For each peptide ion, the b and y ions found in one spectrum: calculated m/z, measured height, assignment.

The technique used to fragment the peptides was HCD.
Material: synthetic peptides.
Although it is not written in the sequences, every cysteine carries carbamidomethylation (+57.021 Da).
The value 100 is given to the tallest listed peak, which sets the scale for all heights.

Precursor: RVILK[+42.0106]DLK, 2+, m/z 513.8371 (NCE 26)
147.113 <16> [y1]
260.197 <63> [y2]
326.729 <3> [b5^2]
369.261 <3> [b3]
375.224 <4> [y3]
384.242 <4> [b6^2]
482.345 <5> [b4]
545.329 <2> [y4]
652.450 <6> [b5]
767.477 <100> [b6]
880.561 <20> [b7]

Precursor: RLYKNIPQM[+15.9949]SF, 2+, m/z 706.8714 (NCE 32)
166.086 <8> [y1]
253.118 <15> [y2]
400.154 <21> [y3]
433.256 <11> [b3]
443.269 <7> [b7^2]
507.298 <9> [b8^2]
561.351 <14> [b4]
580.816 <11> [b9^2]
624.332 <9> [b10^2]
625.265 <67> [y5]
675.394 <71> [b5]
788.478 <100> [b6]
885.531 <8> [b7]
1013.589 <21> [b8]

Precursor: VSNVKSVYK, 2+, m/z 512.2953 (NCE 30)
147.113 <31> [y1]
187.108 <40> [b2]
310.176 <24> [y2]
362.224 <2> [y6^2]
409.245 <6> [y3]
419.245 <38> [y7^2]
462.761 <30> [y8^2]
496.277 <37> [y4]
528.314 <8> [b5]
615.346 <6> [b6]
624.372 <2> [y5]
714.414 <4> [b7]
723.440 <3> [y6]
837.483 <66> [y7]
877.478 <4> [b8]
924.515 <100> [y8]